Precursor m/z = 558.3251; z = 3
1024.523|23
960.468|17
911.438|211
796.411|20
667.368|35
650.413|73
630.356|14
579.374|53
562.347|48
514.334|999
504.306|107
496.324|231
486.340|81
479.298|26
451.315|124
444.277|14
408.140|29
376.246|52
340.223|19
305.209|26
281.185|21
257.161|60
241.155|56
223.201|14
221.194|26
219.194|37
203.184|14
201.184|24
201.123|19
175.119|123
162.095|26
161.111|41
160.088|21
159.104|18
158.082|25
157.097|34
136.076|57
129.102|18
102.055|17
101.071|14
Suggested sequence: [iTRAQ8plex]-AQYEEIALK[iTRAQ8plex], 0.80
Precursor neutral mass: 1671.953 Da
Fragment matches: {"451.315": "y1", "376.246": "b1", "504.306": "b2", "667.368": "b3", "796.411": "b4", "101.071": "Imm-Q", "102.055": "Imm-E", "136.076": "Imm-Y", "305.209": "intact tag"}

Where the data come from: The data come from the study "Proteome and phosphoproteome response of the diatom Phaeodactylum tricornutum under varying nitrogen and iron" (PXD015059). The sample material stems from Phaeodactylum tricornutum. The enzyme used for digestion was trypsin. The mass spectrometer used for acquisition was LTQ Orbitrap Velos.